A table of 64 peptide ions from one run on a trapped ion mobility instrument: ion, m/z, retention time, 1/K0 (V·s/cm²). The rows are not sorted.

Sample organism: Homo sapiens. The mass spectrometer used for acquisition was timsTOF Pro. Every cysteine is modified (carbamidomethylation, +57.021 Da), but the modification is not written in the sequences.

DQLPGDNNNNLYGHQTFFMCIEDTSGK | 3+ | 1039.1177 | 74.7 min | 1.045
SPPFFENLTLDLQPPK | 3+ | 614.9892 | 92.8 min | 0.882
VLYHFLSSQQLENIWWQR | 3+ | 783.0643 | 86.5 min | 0.925
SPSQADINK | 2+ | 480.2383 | 14.3 min | 0.805
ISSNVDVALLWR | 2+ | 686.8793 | 75.5 min | 0.974
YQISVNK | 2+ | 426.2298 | 27.4 min | 0.785
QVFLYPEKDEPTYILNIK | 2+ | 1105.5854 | 76.4 min | 1.262
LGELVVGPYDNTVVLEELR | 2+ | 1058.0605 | 90.5 min | 1.209
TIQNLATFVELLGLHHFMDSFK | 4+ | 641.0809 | 105.6 min | 0.893
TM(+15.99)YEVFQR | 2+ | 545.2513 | 37.6 min | 0.867
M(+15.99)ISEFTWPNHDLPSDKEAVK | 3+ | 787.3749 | 54.6 min | 0.945
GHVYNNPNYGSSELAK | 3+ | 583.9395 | 29.6 min | 0.850
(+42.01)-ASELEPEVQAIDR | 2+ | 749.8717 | 70.9 min | 1.014
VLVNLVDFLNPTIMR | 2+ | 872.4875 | 105.0 min | 1.103
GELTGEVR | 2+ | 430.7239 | 22.8 min | 0.784
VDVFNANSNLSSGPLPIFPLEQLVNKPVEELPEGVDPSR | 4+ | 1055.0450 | 105.7 min | 1.040
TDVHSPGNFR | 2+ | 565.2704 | 22.6 min | 0.875
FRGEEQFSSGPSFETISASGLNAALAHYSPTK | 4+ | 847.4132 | 77.8 min | 1.088
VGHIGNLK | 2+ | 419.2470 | 15.5 min | 0.770
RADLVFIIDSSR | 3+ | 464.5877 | 61.4 min | 0.785
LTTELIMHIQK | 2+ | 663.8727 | 50.8 min | 0.999
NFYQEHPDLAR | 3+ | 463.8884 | 35.5 min | 0.815
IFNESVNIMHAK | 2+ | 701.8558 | 45.8 min | 1.045
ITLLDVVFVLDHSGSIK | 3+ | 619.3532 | 105.0 min | 0.931
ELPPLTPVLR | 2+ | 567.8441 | 66.7 min | 0.881
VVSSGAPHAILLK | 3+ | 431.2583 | 38.3 min | 0.812
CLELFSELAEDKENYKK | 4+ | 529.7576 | 59.4 min | 0.793
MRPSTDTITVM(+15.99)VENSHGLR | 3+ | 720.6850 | 43.0 min | 0.959
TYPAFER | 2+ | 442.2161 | 31.8 min | 0.802
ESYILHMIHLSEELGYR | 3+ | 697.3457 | 84.6 min | 0.885
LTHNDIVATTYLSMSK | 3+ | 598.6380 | 55.6 min | 0.832
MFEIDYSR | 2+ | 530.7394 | 51.5 min | 0.899
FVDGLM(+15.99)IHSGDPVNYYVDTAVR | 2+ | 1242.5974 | 73.3 min | 1.302
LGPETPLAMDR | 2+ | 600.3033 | 50.0 min | 0.902
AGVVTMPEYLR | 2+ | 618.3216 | 58.5 min | 0.897
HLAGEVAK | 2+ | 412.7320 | 1.4 min | 0.803
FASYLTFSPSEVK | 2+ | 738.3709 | 67.6 min | 1.015
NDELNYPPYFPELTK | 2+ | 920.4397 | 78.3 min | 1.109
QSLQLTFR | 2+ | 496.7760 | 49.6 min | 0.830
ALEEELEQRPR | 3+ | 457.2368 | 33.5 min | 0.795
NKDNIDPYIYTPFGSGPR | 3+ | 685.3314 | 65.0 min | 0.873
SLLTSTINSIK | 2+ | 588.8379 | 63.1 min | 0.922
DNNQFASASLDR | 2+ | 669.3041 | 39.1 min | 0.947
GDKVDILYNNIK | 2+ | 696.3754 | 45.8 min | 1.011
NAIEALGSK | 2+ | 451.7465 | 30.1 min | 0.787
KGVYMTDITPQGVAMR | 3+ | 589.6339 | 53.2 min | 0.929
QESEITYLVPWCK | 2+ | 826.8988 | 75.8 min | 1.059
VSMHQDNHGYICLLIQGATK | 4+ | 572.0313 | 61.0 min | 0.845
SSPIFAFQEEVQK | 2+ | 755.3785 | 65.1 min | 1.025
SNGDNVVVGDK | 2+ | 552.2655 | 20.3 min | 0.824
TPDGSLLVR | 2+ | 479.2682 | 39.0 min | 0.815
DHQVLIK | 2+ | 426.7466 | 19.2 min | 0.797
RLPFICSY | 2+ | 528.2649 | 62.9 min | 0.851
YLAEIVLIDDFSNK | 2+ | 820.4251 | 89.1 min | 1.059
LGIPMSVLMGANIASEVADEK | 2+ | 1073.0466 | 98.7 min | 1.234
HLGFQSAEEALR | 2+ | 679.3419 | 45.0 min | 1.002
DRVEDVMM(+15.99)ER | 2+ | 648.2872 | 33.0 min | 0.943
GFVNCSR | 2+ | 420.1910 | 18.5 min | 0.771
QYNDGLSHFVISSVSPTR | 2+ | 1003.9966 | 63.1 min | 1.133
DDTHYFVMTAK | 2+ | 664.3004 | 44.0 min | 0.971
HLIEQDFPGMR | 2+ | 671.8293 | 47.6 min | 0.952
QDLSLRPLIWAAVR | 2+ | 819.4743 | 78.8 min | 1.106
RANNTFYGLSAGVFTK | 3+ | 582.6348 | 60.1 min | 0.883
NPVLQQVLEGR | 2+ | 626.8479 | 58.4 min | 0.925